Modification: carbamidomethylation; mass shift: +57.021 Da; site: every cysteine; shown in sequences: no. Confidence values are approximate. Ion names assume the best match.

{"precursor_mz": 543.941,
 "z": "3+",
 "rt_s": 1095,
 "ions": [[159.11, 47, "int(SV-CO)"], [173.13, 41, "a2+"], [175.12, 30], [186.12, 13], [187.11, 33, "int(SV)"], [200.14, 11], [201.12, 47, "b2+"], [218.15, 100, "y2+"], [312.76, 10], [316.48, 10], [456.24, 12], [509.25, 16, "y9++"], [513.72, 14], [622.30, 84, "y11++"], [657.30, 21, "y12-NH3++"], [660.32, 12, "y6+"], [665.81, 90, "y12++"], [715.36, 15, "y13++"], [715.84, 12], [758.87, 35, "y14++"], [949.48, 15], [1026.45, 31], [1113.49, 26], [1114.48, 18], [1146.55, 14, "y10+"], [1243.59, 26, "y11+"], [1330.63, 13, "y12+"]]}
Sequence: ISVSPENSRPETDAK (confidence 99%)
Molecular formula: C67H112N20O27; Monoisotopic mass: 1628.8006 Da; Intensity explained: 75%; Bonds covered: 8 of 14; Order taken from the database: N7-R9, P10-D13, A14-K15

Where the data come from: Experimental condition: organism: Plasmodium falciparum. The protease used was trypsin. Method used for fragmentation: HCD.